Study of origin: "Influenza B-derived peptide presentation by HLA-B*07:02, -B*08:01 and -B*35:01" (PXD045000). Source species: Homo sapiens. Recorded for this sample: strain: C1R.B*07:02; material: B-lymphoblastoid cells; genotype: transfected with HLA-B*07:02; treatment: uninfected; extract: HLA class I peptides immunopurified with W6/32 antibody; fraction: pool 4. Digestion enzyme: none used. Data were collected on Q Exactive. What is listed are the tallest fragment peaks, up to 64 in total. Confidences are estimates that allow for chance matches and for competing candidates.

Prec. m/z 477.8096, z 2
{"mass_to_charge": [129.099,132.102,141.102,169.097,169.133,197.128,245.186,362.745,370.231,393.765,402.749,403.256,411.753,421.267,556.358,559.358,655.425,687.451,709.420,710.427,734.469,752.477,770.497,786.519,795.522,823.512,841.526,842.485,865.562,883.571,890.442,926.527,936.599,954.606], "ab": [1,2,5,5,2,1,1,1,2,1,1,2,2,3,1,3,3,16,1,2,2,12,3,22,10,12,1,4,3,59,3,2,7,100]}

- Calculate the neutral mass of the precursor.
  First m/z − 1.00728, then × 2: 953.605 Da.

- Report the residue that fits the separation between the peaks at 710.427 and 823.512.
  Observed difference: 113.085. Matching residue: leucine or isoleucine (L/I). Residue mass: 113.084.

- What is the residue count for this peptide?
  It contains 9 residues.

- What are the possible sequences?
  APVKRASLL [very high]

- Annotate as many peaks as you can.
  132.102 -> y1, 141.102 -> a2, 169.097 -> b2, 169.133 -> int(PV-CO), 197.128 -> int(PV), 245.186 -> y2, 393.765 -> y7²⁺, 403.256 -> y4, 559.358 -> y5, 687.451 -> y6, 710.427 -> b7, 786.519 -> y7, 795.522 -> a8, 823.512 -> b8, 865.562 -> y8-H2O, 883.571 -> y8, 954.606 -> prec

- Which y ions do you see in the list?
  y1, y2, y4, y5, y6, y7 and y8.

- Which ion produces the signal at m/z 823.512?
  m/z 823.512 is identified as b8, representing the first 8 residues (APVKRASL), charge 1+.